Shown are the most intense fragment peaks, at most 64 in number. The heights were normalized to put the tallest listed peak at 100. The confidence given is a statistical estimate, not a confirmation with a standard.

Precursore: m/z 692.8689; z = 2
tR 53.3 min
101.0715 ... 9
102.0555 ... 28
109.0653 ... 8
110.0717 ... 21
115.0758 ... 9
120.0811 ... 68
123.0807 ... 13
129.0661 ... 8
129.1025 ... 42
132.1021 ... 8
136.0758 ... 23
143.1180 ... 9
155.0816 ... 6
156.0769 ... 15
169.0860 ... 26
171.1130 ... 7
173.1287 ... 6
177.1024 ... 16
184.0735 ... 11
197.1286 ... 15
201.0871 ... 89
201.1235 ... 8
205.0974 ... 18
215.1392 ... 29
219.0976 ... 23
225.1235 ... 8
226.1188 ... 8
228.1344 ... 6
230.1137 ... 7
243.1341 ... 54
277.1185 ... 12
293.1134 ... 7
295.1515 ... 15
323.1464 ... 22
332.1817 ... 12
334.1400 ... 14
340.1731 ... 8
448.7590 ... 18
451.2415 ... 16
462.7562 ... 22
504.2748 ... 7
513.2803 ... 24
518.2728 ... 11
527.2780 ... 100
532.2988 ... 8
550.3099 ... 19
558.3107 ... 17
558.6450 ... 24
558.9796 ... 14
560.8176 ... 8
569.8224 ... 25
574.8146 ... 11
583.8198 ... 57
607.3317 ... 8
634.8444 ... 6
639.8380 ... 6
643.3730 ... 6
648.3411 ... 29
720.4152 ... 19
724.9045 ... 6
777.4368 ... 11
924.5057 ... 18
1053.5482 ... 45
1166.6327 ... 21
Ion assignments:
a2 101.0715
imm(E) 102.0555
imm(H) 110.0717
imm(F) 120.0811
b2 129.0661
internal GL-CO 143.1180
internal GL 171.1130
internal GF-CO 177.1024
y2-H2O 201.0871
internal GF 205.0974
internal EL-CO 215.1392
y2 219.0976
internal EL-H2O 225.1235
internal GLG 228.1344
internal EL 243.1341
internal FE 277.1185
a4 295.1515
b4 323.1464
y3 332.1817
internal GFE 334.1400
b5 451.2415
b10 2+ 462.7562
b11-H2O 2+ 518.2728
b11 2+ 527.2780
b6-H2O 532.2988
b6 550.3099
b12-H2O 2+ 574.8146
b12 2+ 583.8198
b7 607.3317
b13 2+ 648.3411
b8 720.4152
b9 777.4368
b10 924.5057
b11 1053.5482
b12 1166.6327
Potential peptides:
  AGGHKVGLGFELEA (0.99)
Elemental formula: C62H97N17O19
Precursor mass error: +6.2 ppm
From protein: Non-selective voltage-gated ion channel VDAC3 (Vdac3, Q60931)
Species: Mus musculus
Observed mass: 1383.723 Da

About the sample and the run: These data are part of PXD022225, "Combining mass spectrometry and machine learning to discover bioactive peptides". Taxonomy: Mus musculus. Sample details: material: brain; strain: C57BL/KS; genotype: Lepr db/+; health: lean control; time: age 15 weeks. The workflow contained no protease digestion step. Fragmentation method: HCD.